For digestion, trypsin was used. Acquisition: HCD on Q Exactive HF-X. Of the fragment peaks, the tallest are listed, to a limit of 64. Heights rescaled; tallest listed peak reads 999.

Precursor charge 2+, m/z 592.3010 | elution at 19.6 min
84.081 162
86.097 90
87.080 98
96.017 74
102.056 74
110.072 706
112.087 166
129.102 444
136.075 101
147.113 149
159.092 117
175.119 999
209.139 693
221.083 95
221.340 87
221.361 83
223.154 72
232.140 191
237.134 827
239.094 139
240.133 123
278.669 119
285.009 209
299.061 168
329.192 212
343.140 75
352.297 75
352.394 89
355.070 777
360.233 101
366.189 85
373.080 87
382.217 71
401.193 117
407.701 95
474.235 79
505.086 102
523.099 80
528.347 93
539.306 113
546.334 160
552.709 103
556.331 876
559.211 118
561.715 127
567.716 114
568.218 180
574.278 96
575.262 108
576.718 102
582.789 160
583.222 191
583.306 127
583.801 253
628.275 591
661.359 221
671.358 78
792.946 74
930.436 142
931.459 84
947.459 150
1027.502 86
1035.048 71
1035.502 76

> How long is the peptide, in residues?
The peptide is 9 residues long.

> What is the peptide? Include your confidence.
HVFEDPQRR
How sure: 0.99

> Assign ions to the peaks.
102.056 -> imm(E); 110.072 -> imm(H); 112.087 -> imm(R-17); 175.119 -> y1; 209.139 -> a2; 237.134 -> b2; 278.669 -> y4(2+); 366.189 -> b3-18; 382.217 -> internal-PQR; 474.235 -> y7(2+); 539.306 -> y4-17; 556.331 -> y4; 628.275 -> b5; 671.358 -> y5; 930.436 -> y7-17

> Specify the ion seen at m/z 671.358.
What appears at m/z 671.358 is y5, namely the last 5 residues (DPQRR), charge 1+.

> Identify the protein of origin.
Retrotransposon-derived protein PEG10 (PEG10, Q86TG7), residues 156 to 164.